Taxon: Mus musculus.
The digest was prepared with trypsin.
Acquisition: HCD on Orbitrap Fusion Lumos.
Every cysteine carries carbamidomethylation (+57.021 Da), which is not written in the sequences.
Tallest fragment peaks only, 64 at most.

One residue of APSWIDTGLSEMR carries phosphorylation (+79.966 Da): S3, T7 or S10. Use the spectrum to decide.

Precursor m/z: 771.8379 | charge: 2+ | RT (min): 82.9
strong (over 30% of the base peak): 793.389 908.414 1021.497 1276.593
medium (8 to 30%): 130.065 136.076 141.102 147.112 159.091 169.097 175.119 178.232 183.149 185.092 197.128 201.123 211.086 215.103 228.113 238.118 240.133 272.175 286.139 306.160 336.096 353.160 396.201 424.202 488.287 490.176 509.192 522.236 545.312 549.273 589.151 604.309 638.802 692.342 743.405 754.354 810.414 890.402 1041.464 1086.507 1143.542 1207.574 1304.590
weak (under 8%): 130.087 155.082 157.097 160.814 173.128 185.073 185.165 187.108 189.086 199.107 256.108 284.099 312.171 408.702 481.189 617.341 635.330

APS[Phospho]WIDTGLSEMR, with S3 as the site. The observation of y7+ at 793.389, y8+ at 908.414 and y9+ at 1021.497 is consistent with S3 and inconsistent with T7. What is seen for y7+ at 793.389, y8+ at 908.414 and y9+ at 1021.497 fits S3 and does not fit S10.

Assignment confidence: firm
Assigned peaks: y1+ at 175.119; y2+ at 306.160; y4+ at 522.236; y6+ at 692.342; y7+ at 793.389; y8+ at 908.414; y9+ at 1021.497; y10+ at 1207.574; b2+ at 169.097; b3+ at 336.096; y8-H2O+ at 890.402; y11-H3PO4+ at 1276.593; y11-H3PO4++ at 638.802; b3-H3PO4+ at 238.118; b4-H3PO4+ at 424.202; a2+ at 141.102; LS-CO internal at 173.128; LS internal at 201.123; immonium W at 159.091